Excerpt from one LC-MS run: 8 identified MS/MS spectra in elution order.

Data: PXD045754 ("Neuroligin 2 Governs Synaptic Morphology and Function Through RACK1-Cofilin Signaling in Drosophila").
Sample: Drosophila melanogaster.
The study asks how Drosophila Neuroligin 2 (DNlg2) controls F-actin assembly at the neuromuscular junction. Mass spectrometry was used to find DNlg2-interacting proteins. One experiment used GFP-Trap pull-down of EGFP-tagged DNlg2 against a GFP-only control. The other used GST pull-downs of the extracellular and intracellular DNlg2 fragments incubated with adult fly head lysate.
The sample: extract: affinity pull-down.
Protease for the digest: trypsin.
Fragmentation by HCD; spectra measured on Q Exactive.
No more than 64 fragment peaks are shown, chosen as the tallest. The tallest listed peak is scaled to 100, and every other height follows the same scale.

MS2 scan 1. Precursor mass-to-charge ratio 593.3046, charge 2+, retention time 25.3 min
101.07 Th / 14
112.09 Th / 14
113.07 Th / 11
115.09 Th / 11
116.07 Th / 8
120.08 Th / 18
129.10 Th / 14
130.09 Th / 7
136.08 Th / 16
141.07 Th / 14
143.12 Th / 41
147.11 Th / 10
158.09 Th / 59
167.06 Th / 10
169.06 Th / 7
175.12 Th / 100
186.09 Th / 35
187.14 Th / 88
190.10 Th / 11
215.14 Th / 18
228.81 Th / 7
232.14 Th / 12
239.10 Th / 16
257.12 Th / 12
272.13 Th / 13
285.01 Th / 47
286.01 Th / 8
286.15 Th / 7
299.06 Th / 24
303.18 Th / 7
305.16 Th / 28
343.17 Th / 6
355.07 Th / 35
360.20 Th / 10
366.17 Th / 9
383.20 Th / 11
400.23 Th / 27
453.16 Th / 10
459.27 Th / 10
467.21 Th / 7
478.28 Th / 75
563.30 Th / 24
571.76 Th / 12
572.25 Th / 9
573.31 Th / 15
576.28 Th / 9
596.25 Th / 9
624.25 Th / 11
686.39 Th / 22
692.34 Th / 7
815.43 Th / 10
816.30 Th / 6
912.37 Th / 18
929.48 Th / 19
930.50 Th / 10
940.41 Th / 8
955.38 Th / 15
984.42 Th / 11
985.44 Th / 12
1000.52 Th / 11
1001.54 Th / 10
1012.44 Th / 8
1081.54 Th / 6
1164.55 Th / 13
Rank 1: NAANELNVQGR
Est. probability: 0.99
Precursor mass error: +4.1 ppm
Bond coverage: 9 of 10
Annotation: 175.12 y1 | 158.09 a2 | 186.09 b2 | 686.39 y6 | 929.48 y8 | 573.31 y5 | 101.07 imm(Q) | 112.09 imm(R-17) | 257.12 b3 | 232.14 y2 | 1000.52 y9 | 459.27 y4 | 360.20 y3 | 815.43 y7 | 169.06 b2-17 | 343.17 y3-17

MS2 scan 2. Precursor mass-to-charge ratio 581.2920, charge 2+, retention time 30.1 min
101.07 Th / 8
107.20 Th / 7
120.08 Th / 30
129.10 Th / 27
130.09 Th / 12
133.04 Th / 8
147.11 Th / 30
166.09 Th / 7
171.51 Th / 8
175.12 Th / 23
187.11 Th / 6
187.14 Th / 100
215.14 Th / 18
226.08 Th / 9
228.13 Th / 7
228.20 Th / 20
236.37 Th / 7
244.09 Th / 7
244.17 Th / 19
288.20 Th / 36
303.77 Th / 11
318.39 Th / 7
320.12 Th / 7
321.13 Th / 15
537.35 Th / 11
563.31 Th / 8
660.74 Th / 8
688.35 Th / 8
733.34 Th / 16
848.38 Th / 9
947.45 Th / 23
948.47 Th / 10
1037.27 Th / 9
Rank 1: TIVDNESDLR
Est. probability: 0.99
Precursor mass error: +1.8 ppm
Bond coverage: 5 of 9
Protein: Megalin, isoform A (mgl, A8JTM7)
Organism: Drosophila melanogaster
Annotation: 187.14 a2 | 288.20 y2 | 175.12 y1 | 947.45 y8 | 215.14 b2 | 733.34 y6 | 848.38 y7 | 226.08 int. NE-18 | 244.09 int. NE

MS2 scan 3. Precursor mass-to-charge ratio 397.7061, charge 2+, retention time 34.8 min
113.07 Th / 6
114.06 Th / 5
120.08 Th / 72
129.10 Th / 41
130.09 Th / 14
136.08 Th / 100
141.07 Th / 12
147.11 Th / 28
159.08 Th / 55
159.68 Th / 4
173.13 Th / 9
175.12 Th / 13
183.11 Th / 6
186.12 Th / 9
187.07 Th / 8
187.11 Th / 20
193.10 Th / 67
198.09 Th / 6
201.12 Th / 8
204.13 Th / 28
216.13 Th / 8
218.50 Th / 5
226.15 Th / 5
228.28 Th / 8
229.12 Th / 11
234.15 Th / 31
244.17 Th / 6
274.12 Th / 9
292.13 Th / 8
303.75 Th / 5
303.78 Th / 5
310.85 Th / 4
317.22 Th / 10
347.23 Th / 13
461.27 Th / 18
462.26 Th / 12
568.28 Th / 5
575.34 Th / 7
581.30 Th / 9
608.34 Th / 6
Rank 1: DAFGSLGK
Est. probability: 0.98
Precursor mass error: +0.8 ppm
Bond coverage: 5 of 7
Protein: Phenoloxidase-activating factor 2 (Sph242, Q95RS6)
Organism: Drosophila melanogaster
Annotation: 120.08 imm(F) | 159.08 a2 | 129.10 y1-18 | 147.11 y1 | 204.13 y2 | 187.11 y2-17 | 461.27 y5 | 130.09 y1-17 | 317.22 y3 | 186.12 y2-18 | 274.12 int. FGS-18 | 292.13 int. FGS | 187.07 b2 | 608.34 y6

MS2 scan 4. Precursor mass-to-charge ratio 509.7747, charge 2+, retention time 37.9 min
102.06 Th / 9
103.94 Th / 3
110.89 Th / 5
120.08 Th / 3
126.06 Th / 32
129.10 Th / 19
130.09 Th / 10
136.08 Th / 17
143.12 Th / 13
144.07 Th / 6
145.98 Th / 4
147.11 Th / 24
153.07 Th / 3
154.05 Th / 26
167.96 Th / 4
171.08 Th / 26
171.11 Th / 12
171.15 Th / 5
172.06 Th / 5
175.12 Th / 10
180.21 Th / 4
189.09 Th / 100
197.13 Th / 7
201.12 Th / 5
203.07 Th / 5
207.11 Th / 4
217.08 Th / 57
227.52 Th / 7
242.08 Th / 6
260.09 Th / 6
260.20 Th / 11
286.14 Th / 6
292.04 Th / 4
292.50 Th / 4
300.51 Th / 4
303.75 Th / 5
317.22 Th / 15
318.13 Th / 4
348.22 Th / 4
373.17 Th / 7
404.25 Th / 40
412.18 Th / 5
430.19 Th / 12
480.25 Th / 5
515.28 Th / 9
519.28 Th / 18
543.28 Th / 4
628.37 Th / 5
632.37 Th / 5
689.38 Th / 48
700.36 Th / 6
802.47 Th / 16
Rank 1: SEIGLDSGLK
Est. probability: 0.99
Precursor mass error: +0.6 ppm
Bond coverage: 7 of 9
Protein: LD30155p (lost, Q9VN21)
Organism: Drosophila melanogaster
Annotation: 189.09 a2 | 217.08 b2 | 689.38 y7 | 404.25 y4 | 147.11 y1 | 129.10 y1-18 | 519.28 y5 | 802.47 y8 | 317.22 y3 | 143.12 int. IG-28 | 171.11 int. IG | 260.20 y2 | 130.09 y1-17 | 102.06 imm(E) | 373.17 int. GLDS | 260.09 int. DSG | 242.08 int. DSG-18 | 286.14 int. GLD | 203.07 int. DS

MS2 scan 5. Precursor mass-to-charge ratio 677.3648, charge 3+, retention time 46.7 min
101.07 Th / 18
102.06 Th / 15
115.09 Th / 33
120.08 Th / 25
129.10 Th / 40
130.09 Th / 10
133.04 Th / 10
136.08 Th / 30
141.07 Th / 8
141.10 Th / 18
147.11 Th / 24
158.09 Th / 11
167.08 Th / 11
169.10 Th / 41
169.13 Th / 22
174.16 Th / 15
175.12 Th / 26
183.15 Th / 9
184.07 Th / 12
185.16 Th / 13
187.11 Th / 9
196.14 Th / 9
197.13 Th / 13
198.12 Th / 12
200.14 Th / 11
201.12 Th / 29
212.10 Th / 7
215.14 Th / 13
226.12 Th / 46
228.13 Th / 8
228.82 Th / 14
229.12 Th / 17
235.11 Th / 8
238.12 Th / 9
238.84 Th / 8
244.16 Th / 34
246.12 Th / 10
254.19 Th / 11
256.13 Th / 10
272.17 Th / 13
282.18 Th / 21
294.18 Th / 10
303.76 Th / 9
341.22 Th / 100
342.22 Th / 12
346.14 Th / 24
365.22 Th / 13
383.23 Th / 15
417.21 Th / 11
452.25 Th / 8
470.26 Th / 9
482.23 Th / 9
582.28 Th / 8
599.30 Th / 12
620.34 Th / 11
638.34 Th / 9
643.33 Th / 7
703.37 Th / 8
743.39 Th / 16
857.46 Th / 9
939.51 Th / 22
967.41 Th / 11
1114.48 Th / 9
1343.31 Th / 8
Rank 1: VEPAITPSAPQPVTTAEPPK
Est. probability: 0.90
Precursor mass error: -0.3 ppm
Bond coverage: 7 of 19
Protein: Transcription factor BTF3 (uncNacbeta, Q9VPR2)
Organism: Drosophila melanogaster
Annotation: 341.22 y3 | 129.10 y1-18 | 244.16 y2 | 201.12 a2 | 147.11 y1 | 939.51 y9 | 282.18 int. PAI | 101.07 imm(Q) | 229.12 b2 | 743.39 y7 | 383.23 int. PAIT | 102.06 imm(E) | 599.30 int. PVTTAE | 130.09 y1-17 | 256.13 int. PSA | 238.12 int. PSA-18 | 470.26 y4 | 452.25 y4-18

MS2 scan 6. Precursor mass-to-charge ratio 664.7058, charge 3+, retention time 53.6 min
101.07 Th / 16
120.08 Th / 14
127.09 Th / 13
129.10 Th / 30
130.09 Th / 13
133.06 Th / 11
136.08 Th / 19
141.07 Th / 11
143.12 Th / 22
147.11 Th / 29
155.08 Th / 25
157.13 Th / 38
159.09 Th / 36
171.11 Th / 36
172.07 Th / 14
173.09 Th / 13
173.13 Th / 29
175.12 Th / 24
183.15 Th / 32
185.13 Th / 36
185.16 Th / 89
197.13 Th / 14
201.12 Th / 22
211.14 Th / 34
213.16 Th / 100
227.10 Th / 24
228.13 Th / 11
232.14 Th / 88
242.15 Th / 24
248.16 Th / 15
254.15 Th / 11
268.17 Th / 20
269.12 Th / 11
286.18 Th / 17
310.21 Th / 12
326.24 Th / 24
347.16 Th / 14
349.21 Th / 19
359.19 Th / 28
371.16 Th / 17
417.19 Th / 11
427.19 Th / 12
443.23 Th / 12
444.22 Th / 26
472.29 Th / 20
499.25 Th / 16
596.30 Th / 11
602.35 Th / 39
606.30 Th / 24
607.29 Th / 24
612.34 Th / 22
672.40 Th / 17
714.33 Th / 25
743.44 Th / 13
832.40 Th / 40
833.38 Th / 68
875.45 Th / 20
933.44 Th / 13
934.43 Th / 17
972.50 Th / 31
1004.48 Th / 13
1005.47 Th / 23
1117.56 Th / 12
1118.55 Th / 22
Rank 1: VAAIEAGVPIVPGTDGPVTTK
Est. probability: 0.99
Precursor mass error: +0.8 ppm
Bond coverage: 10 of 20
Protein: Pyruvate carboxylase (Pcb, Q0E9E2)
Organism: Drosophila melanogaster
Annotation: 602.35 y6 | 171.11 b2 | 972.50 y10 | 129.10 y1-18 | 147.11 y1 | 359.19 y7^2 | 242.15 b3 | 143.12 a2 | 612.34 b7 | 875.45 y9 | 349.21 y3 | 248.16 y2 | 130.09 y1-17
Further peaks fit a co-eluting peptide: IVLATPEYPNGR/2 at m/z 665.36, with 175.12 y1 | 213.16 b2 | 232.14 y2 | 326.24 b3 | 443.23 y4 | 606.30 y5 | 832.40 y7 | 933.44 y8 | 1004.48 y9 | 1117.56 y10

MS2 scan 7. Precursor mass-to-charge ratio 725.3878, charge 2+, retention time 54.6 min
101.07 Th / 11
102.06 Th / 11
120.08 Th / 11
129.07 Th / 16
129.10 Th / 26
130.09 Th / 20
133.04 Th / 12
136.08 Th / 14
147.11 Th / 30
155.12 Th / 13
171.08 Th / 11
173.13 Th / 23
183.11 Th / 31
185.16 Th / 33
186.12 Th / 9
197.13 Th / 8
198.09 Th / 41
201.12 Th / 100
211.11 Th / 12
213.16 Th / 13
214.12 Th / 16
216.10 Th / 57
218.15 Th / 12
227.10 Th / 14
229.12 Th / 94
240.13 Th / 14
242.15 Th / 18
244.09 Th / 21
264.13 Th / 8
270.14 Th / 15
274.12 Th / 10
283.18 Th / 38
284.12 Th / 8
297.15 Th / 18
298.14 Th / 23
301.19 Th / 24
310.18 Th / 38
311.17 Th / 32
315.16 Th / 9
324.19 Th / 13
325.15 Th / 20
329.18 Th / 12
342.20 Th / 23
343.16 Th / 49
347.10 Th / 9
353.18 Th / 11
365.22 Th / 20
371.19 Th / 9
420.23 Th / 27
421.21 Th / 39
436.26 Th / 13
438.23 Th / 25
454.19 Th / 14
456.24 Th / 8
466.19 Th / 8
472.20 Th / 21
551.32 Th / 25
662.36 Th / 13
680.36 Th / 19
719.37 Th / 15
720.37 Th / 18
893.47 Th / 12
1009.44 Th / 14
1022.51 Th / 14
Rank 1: AGSLVENVEIQYK
Est. probability: 0.90
Precursor mass error: +6.9 ppm
Bond coverage: 10 of 12
Protein: Apolipophorins (apolpp, Q9V496)
Organism: Drosophila melanogaster
Annotation: 216.10 b3 | 343.16 int. VEN | 198.09 b3-18 | 421.21 y3-17 | 310.18 y2 | 311.17 b4-18 | 147.11 y1 | 420.23 y3-18 | 129.10 y1-18 | 438.23 y3 | 551.32 y4 | 301.19 a4 | 472.20 int. ENVE | 130.09 y1-17 | 325.15 int. VEN-18 | 680.36 y5 | 129.07 b2 | 136.08 imm(Y) | 1022.51 y8 | 662.36 y5-18 | 329.18 b4 | 893.47 y7 | 102.06 imm(E) | 101.07 a2 | 353.18 int. EIQ-18 | 371.19 int. EIQ | 456.24 int. LVEN
Further peaks fit a co-eluting peptide: EVLVC[Carbamidomethyl]EGPEAFAK/2 at m/z 724.86, with 218.15 y2 | 229.12 b2 | 342.20 b3 | 365.22 y3 | 436.26 y4 | 719.37 y7

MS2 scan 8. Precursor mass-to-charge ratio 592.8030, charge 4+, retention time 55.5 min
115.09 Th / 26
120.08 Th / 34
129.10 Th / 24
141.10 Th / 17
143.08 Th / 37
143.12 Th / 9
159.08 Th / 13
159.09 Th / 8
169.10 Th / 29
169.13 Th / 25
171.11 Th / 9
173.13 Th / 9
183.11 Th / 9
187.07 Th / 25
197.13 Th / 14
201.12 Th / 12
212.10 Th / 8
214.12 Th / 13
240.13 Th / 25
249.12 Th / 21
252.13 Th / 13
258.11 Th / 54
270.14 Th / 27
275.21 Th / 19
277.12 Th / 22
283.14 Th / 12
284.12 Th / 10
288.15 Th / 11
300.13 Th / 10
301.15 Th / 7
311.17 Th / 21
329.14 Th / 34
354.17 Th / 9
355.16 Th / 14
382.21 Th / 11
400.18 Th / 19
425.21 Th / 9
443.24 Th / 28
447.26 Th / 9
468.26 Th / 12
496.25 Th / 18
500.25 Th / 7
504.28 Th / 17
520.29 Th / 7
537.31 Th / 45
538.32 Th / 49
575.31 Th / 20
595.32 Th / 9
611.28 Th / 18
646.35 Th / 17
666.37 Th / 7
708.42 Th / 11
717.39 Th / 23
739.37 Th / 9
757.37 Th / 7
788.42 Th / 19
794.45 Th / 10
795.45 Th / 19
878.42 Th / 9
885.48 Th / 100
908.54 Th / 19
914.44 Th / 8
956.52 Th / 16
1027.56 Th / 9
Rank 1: LSSMPVGGGGAVAAADAAPAAAAGGDKK
Est. probability: 0.90
Precursor mass error: -1.0 ppm
Bond coverage: 13 of 27
Annotation: 885.48 y10 | 258.11 int. AAD | 329.14 int. AAAD | 443.24 y10^2 | 270.14 b3-18 | 240.13 int. AAP | 129.10 y1-18 | 717.39 y8 | 311.17 int. PVGG | 575.31 y6 | 275.21 y2 | 788.42 y9 | 646.35 y7 | 504.28 y5 | 956.52 y11 | 355.16 int. DAAP | 214.12 int. VGG | 201.12 b2 | 288.15 b3 | 447.26 y4 | 183.11 b2-18 | 425.21 int. PVGGGG | 173.13 a2 | 1027.56 y12 | 914.44 b11 | 301.15 int. GDK